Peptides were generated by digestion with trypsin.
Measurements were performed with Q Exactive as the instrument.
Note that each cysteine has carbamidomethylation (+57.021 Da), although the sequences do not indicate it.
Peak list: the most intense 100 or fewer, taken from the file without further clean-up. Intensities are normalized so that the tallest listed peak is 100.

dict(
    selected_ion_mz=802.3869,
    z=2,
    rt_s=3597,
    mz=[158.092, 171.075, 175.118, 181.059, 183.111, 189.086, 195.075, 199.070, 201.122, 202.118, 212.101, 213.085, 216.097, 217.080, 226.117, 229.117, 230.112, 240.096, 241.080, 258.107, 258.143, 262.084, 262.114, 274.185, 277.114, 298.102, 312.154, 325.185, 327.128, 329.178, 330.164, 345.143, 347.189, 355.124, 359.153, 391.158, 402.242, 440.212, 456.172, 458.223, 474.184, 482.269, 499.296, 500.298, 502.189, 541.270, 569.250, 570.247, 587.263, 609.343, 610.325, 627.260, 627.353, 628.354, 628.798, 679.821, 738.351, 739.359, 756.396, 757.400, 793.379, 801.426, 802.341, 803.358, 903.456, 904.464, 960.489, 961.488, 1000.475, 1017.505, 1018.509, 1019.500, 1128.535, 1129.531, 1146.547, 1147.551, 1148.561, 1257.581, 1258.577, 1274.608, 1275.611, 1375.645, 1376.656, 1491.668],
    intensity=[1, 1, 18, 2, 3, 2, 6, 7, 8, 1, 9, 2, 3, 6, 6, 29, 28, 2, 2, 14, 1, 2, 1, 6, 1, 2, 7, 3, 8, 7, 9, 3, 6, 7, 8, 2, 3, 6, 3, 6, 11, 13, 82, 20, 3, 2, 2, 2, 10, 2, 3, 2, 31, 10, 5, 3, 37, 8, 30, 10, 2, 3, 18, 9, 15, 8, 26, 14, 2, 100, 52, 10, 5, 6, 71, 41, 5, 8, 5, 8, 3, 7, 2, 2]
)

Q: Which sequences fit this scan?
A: IDTQEGGFEQPQVR (confidence 0.99)

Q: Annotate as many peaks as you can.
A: y1-NH3 158.092, y1 175.118, internal DT-CO 189.086, internal DT-H2O 199.070, a2 201.122, internal TQ-CO 202.118, internal TQ-H2O 212.101, internal DT 217.080, internal QP 226.117, b2 229.117, internal TQ 230.112, internal QE-H2O 240.096, internal QE 258.107, y2 274.185, b3-H2O 312.154, internal PQV 325.185, b3 330.164, internal TQE 359.153, internal EGGF 391.158, y3 402.242, b4-H2O 440.212, b4 458.223, y4-NH3 482.269, y4 499.296, y4 M+1 500.298, b5-H2O 569.250, b5 587.263, y5-NH3 610.325, b6-NH3 627.260, y5 627.353, y5 M+1 628.354, y11-H2O^2+ 628.798, y12-NH3^2+ 679.821, y6 756.396, y6 M+1 757.400, precursor-H2O^2+ 793.379, y7 903.456, y7 M+1 904.464, y8 960.489, y8 M+1 961.488, y9-NH3 1000.475, y9 1017.505, y9 M+1 1018.509, y10-H2O 1128.535, y10-H2O M+1 1129.531, y10 1146.547, y10 M+1 1147.551, y10 M+2 1148.561, y11-NH3 1257.581, y11-NH3 M+1 1258.577, y11 1274.608, y11 M+1 1275.611, y12 1375.645, y12 M+1 1376.656

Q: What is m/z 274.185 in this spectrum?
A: The ion observed at m/z 274.185 is y2. It represents the last 2 residues (VR), charge 1+.

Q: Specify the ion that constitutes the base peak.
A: Peak m/z 1017.505 -> y9: the last 9 residues (GGFEQPQVR), charge 1+.